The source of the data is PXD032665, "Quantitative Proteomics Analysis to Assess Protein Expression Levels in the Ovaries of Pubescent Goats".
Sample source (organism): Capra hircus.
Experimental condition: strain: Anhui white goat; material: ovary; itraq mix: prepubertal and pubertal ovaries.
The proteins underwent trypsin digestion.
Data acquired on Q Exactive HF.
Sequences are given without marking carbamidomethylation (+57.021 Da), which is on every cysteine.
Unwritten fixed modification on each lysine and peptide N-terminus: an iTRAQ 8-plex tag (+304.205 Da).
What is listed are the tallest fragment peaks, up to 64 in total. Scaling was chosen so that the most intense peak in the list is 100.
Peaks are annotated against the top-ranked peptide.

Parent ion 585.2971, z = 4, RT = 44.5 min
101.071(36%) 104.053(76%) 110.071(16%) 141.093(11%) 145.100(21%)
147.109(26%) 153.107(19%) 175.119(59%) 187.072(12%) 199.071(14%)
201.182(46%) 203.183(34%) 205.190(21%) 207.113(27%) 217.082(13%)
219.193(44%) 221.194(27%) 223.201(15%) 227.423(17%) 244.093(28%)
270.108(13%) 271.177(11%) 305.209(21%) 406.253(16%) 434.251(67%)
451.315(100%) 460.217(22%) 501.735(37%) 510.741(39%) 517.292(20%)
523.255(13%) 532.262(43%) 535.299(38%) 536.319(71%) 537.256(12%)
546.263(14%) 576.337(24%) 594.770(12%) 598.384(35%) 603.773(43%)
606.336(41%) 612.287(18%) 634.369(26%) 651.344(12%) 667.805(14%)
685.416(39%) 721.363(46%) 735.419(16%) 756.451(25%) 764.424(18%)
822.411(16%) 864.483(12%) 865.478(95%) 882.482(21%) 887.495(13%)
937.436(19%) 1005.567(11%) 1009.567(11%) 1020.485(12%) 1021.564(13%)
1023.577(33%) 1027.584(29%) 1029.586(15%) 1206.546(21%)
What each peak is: y1 451.32 | y2 598.38 | y3 685.42 | y4 756.45 | y5 887.50 | b1 434.25 | b2 535.30 | b3 606.34 | b4 721.36 | b5 822.41 | b6 937.44 | b2-H2O 517.29 | b9-H2O 1206.55 | a1 406.25 | imm(Q) 101.07 | imm(M) 104.05 | whole tag 305.21
First choice: ETADTDTADQVMASFK
Confidence: 0.99
Elemental formula: C85[13C]14H160N24[15N]2O36S; Calculated monoisotopic mass: 2337.1620 Da; Error: -1.1 ppm; Backbone bonds with an ion: 11 of 15; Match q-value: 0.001; Measured neutral mass: 2337.159 Da
Probable second peptide in the scan: TLDTFLR (2+), giving y1 175.12 | y4 536.32 | b3 634.37 | y5 651.34 | b4 735.42 | y6 764.42 | b5 882.48